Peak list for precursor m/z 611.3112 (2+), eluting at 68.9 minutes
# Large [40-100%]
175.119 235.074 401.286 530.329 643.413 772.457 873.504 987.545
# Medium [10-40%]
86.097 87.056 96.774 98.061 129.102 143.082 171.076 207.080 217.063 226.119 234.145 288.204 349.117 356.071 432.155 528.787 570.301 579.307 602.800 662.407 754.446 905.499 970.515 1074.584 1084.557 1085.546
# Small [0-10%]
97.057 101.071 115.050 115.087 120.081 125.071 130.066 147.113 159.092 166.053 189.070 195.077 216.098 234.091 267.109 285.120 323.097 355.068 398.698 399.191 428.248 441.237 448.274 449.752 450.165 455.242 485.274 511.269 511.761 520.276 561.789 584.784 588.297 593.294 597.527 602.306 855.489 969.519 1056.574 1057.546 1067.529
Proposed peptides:
  M(+15.99)SNTELELLR - 99%
Chemical formula: C50H88N14O19S
Bond coverage: 9 of 9
From protein: Protein AroA(G) (aroA, P39912)
Position in protein: 1-10
Precursor neutral mass: 1220.608 Da
What each peak is: {"immonium L/I": 86.097, "immonium N": 87.056, "b2-CH4SO": 171.076, "y1": 175.119, "a2": 207.080, "internal-NT": 216.098, "b2-H2O": 217.063, "b2": 235.074, "b3-CH4SO": 285.120, "y2": 288.204, "b3": 349.117, "y3": 401.286, "y7-H2O++": 428.248, "b4-H2O": 432.155, "b4": 450.165, "y8-H2O++": 485.274, "y9-H2O++": 528.787, "y4": 530.329, "parent-CH4SO++": 579.307, "parent-H2O++": 602.306, "parent-NH3++": 602.800, "y5": 643.413, "y6-H2O": 754.446, "y6": 772.457, "y7-H2O": 855.489, "y7": 873.504, "y8-NH3": 970.515, "y8": 987.545, "y9-H2O": 1056.574, "y9-NH3": 1057.546, "y9": 1074.584}

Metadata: Species listed for the study: Escherichia coli and Bacillus subtilis subsp. subtilis 6051-HGW. Conditions of this sample: strain: ATCC 6051; material: cells; medium: Bacillus minimal medium with glucose; treatment: glucose-2-13C labeling; dose: 0% 13C2 glucose (natural abundance). enzyme=trypsin. Tandem mass spectra were obtained on Q Exactive Plus by means of HCD fragmentation.